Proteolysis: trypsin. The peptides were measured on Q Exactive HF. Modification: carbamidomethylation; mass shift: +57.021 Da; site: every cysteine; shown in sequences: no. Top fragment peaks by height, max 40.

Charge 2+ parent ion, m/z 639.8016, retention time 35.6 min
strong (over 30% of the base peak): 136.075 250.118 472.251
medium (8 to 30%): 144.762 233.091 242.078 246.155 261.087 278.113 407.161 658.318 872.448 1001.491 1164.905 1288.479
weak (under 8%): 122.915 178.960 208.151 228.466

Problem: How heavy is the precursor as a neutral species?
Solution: From (m/z − 1.00728) × 2 we get 1277.589 Da.

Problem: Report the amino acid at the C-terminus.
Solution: Arginine (R)

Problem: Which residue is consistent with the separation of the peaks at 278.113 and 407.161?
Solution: The peaks are 129.048 apart, matching glutamate (E) with residue mass 129.043.

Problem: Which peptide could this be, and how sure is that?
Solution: {"NYETLADPEAR": 0.99}

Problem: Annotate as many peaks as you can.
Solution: 246.16: y2 | 472.25: y4 | 658.32: y6 | 872.45: y8 | 1001.49: y9 | 278.11: b2 | 407.16: b3 | 261.09: b2-NH3 | 250.12: a2 | 136.08: Imm-Y

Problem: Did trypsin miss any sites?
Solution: None.

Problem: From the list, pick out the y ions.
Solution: y2, y4, y6, y8 and y9.

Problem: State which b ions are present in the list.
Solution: b2 and b3.